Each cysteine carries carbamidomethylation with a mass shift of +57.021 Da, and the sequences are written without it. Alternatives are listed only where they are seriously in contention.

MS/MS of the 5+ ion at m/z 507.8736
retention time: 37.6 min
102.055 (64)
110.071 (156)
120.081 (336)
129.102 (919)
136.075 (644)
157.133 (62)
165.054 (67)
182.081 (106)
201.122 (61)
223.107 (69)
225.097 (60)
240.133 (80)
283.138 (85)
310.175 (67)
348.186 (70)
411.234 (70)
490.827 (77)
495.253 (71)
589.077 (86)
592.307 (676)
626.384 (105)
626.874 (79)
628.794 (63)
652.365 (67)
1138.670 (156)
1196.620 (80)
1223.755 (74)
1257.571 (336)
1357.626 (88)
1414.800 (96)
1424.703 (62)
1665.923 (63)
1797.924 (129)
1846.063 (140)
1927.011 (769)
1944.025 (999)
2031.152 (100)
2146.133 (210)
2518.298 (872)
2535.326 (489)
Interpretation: KEQGVLKDFLKNHKYDPGQKY
Est. probability: 0.90
Lower-ranked matches: none found
Calculated monoisotopic mass: 2534.3282 Da
Precursor error: +1.4 ppm
Bonds covered: 5 of 20
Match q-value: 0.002
Protein match: Gastricsin (Pgc, Q9D7R7)
Precursor neutral mass: 2534.332 Da
Residues the ladder does not order: K1-K14, Y15-D16, G18-Q19
Peak annotations: imm E = 102.055, imm H = 110.071, imm F = 120.081, imm Y = 136.075, y1 = 182.081, b2-H2O = 240.133, int PGQ = 283.138, y2 = 310.175, int PGQK = 411.234, y4 = 495.253, y5 = 592.307, b14 = 1665.923, b16-NH3 = 1927.011, b16 = 1944.025, precursor = 2535.326

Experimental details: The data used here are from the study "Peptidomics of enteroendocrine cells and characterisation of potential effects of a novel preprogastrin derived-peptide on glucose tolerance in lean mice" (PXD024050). Derived from Mus musculus. The peptides were not produced by a protease digestion step. The instrument in this experiment was Q Exactive.